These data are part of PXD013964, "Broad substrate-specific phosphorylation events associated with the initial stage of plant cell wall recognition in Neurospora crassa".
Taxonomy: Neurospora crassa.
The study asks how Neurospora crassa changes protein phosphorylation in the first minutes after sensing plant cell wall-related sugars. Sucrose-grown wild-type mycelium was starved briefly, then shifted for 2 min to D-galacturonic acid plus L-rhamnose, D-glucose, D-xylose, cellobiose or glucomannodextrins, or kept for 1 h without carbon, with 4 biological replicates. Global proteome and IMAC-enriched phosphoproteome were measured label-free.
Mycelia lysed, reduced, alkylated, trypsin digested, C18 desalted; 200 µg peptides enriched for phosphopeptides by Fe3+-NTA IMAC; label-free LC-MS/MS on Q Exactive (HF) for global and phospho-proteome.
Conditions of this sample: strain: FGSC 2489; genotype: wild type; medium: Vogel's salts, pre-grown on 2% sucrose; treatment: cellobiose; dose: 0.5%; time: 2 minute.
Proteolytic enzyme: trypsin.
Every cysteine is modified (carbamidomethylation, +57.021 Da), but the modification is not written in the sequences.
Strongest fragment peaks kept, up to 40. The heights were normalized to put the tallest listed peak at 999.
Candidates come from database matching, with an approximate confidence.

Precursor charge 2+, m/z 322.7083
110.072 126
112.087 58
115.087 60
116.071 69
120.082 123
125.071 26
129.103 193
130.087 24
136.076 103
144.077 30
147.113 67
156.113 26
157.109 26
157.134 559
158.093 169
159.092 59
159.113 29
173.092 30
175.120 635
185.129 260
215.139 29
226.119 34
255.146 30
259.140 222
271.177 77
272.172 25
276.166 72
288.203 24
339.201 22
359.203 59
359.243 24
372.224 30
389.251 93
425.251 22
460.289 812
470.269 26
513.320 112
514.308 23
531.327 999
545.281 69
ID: IAGGKAK
Match confidence: 80%
Measured neutral mass: 643.402 Da
Fragment ions: y1 = 147.113, y5 = 460.289, y6 = 531.327, b2 = 185.129, y1-H2O = 129.103, y1-NH3 = 130.087, y6-NH3 = 514.308, a2 = 157.134